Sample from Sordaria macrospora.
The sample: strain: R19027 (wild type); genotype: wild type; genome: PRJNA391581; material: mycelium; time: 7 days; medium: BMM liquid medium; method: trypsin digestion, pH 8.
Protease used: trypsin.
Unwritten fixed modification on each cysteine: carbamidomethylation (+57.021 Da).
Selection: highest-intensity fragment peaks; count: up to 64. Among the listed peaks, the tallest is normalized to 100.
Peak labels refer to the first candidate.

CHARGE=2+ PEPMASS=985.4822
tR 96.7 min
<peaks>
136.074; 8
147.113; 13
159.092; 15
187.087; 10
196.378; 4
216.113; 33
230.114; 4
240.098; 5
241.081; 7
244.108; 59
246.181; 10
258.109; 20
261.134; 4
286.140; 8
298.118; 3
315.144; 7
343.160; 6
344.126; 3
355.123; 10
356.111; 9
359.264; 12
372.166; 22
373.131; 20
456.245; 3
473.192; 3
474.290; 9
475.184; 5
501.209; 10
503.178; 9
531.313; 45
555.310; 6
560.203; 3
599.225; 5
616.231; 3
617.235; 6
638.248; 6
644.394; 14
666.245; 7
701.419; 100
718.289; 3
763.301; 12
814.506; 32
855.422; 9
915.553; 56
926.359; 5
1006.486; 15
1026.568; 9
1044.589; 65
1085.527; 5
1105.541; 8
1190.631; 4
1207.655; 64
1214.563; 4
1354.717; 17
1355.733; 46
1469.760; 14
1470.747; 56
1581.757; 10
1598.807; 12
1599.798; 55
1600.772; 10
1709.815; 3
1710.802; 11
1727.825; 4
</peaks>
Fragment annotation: 147.113 -> y(1) +K; 246.181 -> y(2) +V; 359.264 -> y(3) +L; 474.290 -> y(4) +D; 531.313 -> y(5) +G; 644.394 -> y(6) +L; 701.419 -> y(7) +G; 814.506 -> y(8) +I; 915.553 -> y(9) +T; 1044.589 -> y(10) +E; 1207.655 -> y(11) +Y; 1354.717 -> y(12) +F; 1469.760 -> y(13) +D; 1598.807 -> y(14) +E; 244.108 -> b(2) +GW; 372.166 -> b(3) +Q; 501.209 -> b(4) +E; 616.231 -> b(5) +D; 763.301 -> b(6) +F; 926.359 -> b(7) +Y; 1026.568 -> y(10)-H2O; 1190.631 -> y(11)-NH3; 1581.757 -> y(14)-NH3; 1709.815 -> y(15)-NH3; 855.422 -> y(15)-NH3^2; 216.113 -> a(2); 230.114 -> internal-QE-CO; 240.098 -> internal-QE-H2O; 258.109 -> internal-QE; 286.140 -> internal-LGD; 315.144 -> internal-WQ; 343.160 -> internal-GLGD; 136.074 -> Y immonium; 159.092 -> W immonium
Top hit: GWQEDFYETIGLGDLVK (99%)
PTMs: none
Elemental formula: C91H132N20O29
Calculated mass: 1968.9469 Da
Backbone bonds with an ion: 15 of 16